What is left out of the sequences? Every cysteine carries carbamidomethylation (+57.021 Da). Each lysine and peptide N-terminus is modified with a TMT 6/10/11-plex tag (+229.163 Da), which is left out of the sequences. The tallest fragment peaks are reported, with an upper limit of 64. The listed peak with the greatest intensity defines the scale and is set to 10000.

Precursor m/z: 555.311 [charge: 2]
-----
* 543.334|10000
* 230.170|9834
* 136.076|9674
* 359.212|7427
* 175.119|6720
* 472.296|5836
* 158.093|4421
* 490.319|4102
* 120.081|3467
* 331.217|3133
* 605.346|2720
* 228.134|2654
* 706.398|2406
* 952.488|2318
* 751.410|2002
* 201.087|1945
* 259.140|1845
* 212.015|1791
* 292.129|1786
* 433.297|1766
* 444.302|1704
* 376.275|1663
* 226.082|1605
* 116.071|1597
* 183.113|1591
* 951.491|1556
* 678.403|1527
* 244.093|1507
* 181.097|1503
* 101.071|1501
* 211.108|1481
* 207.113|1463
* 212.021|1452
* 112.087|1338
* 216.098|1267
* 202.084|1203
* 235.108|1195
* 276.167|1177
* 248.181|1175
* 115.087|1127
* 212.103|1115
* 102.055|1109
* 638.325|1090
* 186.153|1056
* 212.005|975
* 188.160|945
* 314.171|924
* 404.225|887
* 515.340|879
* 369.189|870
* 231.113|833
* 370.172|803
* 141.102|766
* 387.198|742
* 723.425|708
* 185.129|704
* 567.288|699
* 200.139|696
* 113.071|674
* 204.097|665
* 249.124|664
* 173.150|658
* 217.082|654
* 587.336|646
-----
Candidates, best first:
- EIAYQTR (99%)
Theoretical neutral mass: 1108.6080 Da; Explained intensity: 60%; Cleavages seen: 6 of 6; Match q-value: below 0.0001; From protein: BcDNA.LD23634 (BcDNA.LD23634, Q9V3Y5); Location: 453-459; Observed mass: 1108.607 Da
Ions assigned: 101.071 = Q immonium | 102.055 = E immonium | 112.087 = R-NH3 immonium | 136.076 = Y immonium | 158.093 = y1-NH3+ | 175.119 = y1+ | 185.129 = internal IA | 207.113 = internal AY-CO | 230.170 = intact tag | 235.108 = internal AY | 259.140 = y2-NH3+ | 276.167 = y2+ | 292.129 = internal YQ | 331.217 = a1+ | 359.212 = b1+ | 387.198 = y3-NH3+ | 404.225 = y3+ | 444.302 = a2+ | 472.296 = b2+ | 515.340 = a3+ | 543.334 = b3+ | 567.288 = y4+ | 638.325 = y5+ | 678.403 = a4+ | 706.398 = b4+ | 751.410 = y6+

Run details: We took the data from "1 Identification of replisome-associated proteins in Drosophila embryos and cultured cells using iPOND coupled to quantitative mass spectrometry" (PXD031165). The sample originates from Drosophila melanogaster. Conditions of this sample: material: whole embryos; time: 3-5 h after egg laying (post-MZT); extract: iPOND streptavidin pull-down of EdU-labelled nascent chromatin; multiplexed conditions: EdU pulse and thymidine chase replicates. The protease here was trypsin. Fragment ions were generated by HCD.